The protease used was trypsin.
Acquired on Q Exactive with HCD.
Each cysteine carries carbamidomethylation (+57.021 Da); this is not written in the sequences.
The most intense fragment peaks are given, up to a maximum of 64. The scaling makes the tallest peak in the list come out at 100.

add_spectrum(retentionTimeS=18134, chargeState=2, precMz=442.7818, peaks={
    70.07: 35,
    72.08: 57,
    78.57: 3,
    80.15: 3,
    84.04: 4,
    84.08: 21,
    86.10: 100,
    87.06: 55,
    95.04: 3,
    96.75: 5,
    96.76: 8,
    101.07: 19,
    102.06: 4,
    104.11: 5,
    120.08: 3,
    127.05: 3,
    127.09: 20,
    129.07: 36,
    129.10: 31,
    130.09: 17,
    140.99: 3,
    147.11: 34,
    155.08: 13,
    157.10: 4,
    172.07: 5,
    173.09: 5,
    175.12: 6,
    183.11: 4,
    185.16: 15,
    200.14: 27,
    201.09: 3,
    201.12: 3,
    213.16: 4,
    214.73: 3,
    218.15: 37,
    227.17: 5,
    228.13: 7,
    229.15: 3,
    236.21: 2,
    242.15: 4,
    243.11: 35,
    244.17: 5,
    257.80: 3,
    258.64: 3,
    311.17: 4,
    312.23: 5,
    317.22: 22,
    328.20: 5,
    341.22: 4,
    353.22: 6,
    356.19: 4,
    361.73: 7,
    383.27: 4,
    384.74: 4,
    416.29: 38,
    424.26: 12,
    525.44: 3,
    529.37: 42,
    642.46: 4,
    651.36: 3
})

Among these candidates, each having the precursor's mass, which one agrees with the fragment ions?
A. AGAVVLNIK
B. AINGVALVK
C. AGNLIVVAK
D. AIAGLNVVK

Choice C (AGNLIVVAK).

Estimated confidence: 0.99
Peak labels:
immonium V 72.08
immonium K-17 84.08
immonium L/I 86.10
immonium N 87.06
a2 101.07
b2 129.07
y1-18 129.10
y1-17 130.09
y1 147.11
int. GN 172.07
int. IV-28 185.16
y2-18 200.14
y2-17 201.12
int. IV 213.16
y2 218.15
int. LI 227.17
int. NL 228.13
b3 243.11
int. IVV 312.23
y3 317.22
a4 328.20
int. NLI 341.22
b4 356.19
int. IVVA 383.27
y4 416.29
y5 529.37
y6 642.46